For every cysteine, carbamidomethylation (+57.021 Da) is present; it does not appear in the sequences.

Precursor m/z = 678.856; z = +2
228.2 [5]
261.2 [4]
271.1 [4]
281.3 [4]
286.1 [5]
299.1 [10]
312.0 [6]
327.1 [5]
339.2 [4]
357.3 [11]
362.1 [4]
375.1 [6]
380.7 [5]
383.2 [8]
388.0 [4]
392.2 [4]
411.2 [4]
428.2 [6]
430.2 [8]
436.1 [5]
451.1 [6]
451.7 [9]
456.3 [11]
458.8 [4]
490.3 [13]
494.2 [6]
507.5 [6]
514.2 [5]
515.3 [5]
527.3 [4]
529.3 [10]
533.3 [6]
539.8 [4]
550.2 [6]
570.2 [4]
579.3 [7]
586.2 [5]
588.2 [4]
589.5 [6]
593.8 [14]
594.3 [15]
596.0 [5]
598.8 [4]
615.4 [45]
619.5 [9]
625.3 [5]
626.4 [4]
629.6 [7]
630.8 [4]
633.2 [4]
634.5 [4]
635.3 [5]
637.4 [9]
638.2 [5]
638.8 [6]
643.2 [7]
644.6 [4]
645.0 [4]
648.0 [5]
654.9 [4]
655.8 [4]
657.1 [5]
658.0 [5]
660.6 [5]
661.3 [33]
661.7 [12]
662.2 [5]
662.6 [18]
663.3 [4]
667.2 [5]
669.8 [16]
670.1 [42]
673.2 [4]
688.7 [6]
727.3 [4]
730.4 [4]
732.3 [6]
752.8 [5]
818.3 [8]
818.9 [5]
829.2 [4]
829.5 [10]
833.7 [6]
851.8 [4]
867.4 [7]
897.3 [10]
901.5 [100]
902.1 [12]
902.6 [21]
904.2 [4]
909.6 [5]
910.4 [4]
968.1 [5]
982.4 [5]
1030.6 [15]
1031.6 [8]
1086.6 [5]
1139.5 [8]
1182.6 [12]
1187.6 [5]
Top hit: AVGVEPGKESIDR
Est. probability: 0.99
Mods: none; Bonds covered: 7 of 12; Source protein: Uncharacterized protein (AB1Y20_002822, A0AB34JBV4); Position in protein: 173-185; Order not fixed by the main ion series: A1-V2, P6-K8, S10-D12
Assignments:
901.5  y8
670.1  precursor-H2O^2
1030.6  y9
593.8  y11^2
490.3  y4
1182.6  b12
456.3  b5
299.1  a4
619.5  y5
1031.6  y9 isotope
428.2  a5
228.2  b3

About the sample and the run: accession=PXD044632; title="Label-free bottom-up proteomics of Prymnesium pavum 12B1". Sample organism: Prymnesium parvum. Sample details: strain: 12B1; material: lyophilized cell pellet; extract: tryptic peptides (urea/SDS lysate). The protease here was trypsin. MS2 spectra: CID, acquired on Orbitrap Fusion. The fragment scans are low resolution (about ±0.5 m/z).